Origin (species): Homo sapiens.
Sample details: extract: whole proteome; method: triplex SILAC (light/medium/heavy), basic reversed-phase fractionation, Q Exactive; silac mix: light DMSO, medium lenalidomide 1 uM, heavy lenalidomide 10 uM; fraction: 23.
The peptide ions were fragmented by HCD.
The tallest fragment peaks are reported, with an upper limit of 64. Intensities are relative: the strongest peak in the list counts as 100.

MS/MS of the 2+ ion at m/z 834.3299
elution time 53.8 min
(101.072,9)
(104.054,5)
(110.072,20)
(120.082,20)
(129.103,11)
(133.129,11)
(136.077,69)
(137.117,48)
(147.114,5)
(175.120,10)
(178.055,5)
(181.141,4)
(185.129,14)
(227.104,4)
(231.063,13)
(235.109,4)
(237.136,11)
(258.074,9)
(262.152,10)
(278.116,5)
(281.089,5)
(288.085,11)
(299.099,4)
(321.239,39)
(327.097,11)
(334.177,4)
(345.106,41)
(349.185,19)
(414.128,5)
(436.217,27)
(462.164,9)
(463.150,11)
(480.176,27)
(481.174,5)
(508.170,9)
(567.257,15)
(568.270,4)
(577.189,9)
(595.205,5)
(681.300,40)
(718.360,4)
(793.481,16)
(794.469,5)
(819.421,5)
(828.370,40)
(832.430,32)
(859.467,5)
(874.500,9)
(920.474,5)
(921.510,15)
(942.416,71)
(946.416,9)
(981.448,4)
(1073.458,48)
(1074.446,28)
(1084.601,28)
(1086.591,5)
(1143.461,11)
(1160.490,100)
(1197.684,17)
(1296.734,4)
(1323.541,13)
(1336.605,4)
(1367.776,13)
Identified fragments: y1 +R 175.12, y2 +S 262.15, y3 +S 349.19, y4 +S 436.22, y5 +M 567.26, y6 +N 681.30, y7 +F 828.37, y8 +N 942.42, y9 +M 1073.46, y10 +S 1160.49, y11 +Y 1323.54, b2 +DD 231.06, b3 +G 288.09, b4 +G 345.11, b5 +Y 508.17, b6 +S 595.21, y10-NH3 1143.46, b4-H2O 327.10, b6-H2O 577.19, a5 480.18, internal GGY 278.12, imm(M) 104.05, imm(F) 120.08, imm(Y) 136.08
Matches:
  DDGGYSMNFNMSSSR (99%)
Modifications: none | Calculated monoisotopic mass: 1666.6352 Da | Mass error: +6.0 ppm | Order taken from the database: none